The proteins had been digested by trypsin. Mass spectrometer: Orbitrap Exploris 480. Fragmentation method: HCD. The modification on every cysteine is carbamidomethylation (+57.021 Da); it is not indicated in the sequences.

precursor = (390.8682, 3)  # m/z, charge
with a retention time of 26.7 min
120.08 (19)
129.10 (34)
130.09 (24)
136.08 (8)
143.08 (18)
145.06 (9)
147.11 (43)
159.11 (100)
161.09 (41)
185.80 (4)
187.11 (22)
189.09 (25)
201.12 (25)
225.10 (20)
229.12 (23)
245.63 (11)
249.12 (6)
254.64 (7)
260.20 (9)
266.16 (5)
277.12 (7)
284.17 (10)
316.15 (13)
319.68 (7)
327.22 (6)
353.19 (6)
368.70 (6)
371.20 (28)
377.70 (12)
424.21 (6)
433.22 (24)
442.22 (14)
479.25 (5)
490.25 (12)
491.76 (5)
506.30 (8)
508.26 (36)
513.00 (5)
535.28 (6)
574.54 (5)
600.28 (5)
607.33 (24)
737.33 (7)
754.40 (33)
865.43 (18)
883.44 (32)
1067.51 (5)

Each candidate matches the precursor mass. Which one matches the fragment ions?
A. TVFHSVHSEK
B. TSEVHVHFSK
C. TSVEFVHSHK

C; TSVEFVHSHK.

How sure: 0.99
Assignments: imm F (120.08); y1-H2O (129.10); y1-NH3 (130.09); y1 (147.11); int(SV-CO) (159.11); a2 (161.09); int(SV) (187.11); b2 (189.09); int(VE-CO) (201.12); int(HS) (225.10); int(VE) (229.12); y4-H2O++ (245.63); int(EF-CO) (249.12); y4++ (254.64); y2-H2O (266.16); int(EF) (277.12); y2 (284.17); int(SVE) (316.15); y3-H2O (353.19); y6-H2O++ (368.70); y3 (371.20); y6++ (377.70); y7-H2O++ (433.22); y7++ (442.22); y4-H2O (490.25); y8++ (491.76); y4 (508.26); y9++ (535.28); y5 (607.33); y6 (754.40); y7-H2O (865.43); y7 (883.44)